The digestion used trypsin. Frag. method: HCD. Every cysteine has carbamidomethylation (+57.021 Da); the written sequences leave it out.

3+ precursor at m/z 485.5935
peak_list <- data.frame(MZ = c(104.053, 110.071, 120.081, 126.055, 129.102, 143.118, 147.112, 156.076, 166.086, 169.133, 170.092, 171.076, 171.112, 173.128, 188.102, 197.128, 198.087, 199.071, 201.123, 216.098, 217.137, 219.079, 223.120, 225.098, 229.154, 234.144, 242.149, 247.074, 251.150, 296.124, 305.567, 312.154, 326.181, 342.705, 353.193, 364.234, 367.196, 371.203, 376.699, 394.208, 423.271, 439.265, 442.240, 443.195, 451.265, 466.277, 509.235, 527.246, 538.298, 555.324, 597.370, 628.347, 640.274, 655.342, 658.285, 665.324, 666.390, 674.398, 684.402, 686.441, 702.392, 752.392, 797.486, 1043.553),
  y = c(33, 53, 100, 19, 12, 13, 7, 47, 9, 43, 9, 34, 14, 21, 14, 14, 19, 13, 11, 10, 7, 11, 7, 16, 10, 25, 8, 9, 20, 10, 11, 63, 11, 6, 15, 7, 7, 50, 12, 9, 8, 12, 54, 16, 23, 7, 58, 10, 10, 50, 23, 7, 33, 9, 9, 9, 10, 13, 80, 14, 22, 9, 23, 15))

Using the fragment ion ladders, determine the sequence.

The precursor m/z of 485.5935 at charge 3+ translates to a neutral mass of 1453.759 Da.

With water plus a proton (19.018) as the starting point, the y ladder from the C-terminus reads:
y1 147.112: +128.094 = K
y2 234.144: +87.032 = S
y3 371.203: +137.059 = H
y5 597.370: +226.167 = a gap consistent with L/I + L/I
y6 684.402: +87.032 = S
y7 797.486: +113.084 = L/I
y9 1043.553: +246.067 = a gap that fits D + M (order open)
What remains between the final y ion and the whole peptide (MH+)? 411.21 = unidentified residues

b series, N-terminal end first, starting from the mass of a proton (1.007):
b2 216.098: +215.091 = a gap that fits N + T, or Q + S (order open)
b? 527.246: +311.148 = unidentified residues
b? 658.285: +131.039 = M

From b 216.098, y 1043.553 and the neutral mass: 196.12 = a gap that fits P + V (order open)
From b 527.246, y 1043.553 and the neutral mass: 115.03 = D

These steps get as far as (215.091 Da)(196.12 Da)DMLS(226.167 Da)HSK, leaving the gaps open. I and L are not distinguished.

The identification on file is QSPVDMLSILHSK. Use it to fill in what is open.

215.091 Da is QS, whose residues add up to 215.091.
196.12 Da is PV, whose residues add up to 196.121.
226.167 Da is IL, whose residues add up to 226.168.
Whole peptide: calculated 1453.760 Da, measured 1453.759.

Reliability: confident
Interpreted peaks:
147.11	y(1)
234.14	y(2)
371.20	y(3)
597.37	y(5)
684.40	y(6)
342.71	y(6)++
797.49	y(7)
1043.55	y(9)
216.10	b(2)
527.25	b(5)
658.29	b(6)
129.10	y(1)-H2O
353.19	y(3)-H2O
466.28	y(4)-H2O
666.39	y(6)-H2O
655.34	y(12)-NH3++
198.09	b(2)-H2O
199.07	b(2)-NH3
296.12	b(3)-NH3
394.21	b(4)-H2O
509.24	b(5)-H2O
640.27	b(6)-H2O
188.10	a(2)
169.13	int(PV-CO)
173.13	int(LS-CO)
197.13	int(PV)
201.12	int(LS)
219.08	int(DM-CO)
225.10	int(HS)
247.07	int(DM)
251.15	int(LH)
312.15	int(PVD)
364.23	int(ILH)
443.20	int(PVDM)
451.27	int(SILH)
104.05	imm(M)
110.07	imm(H)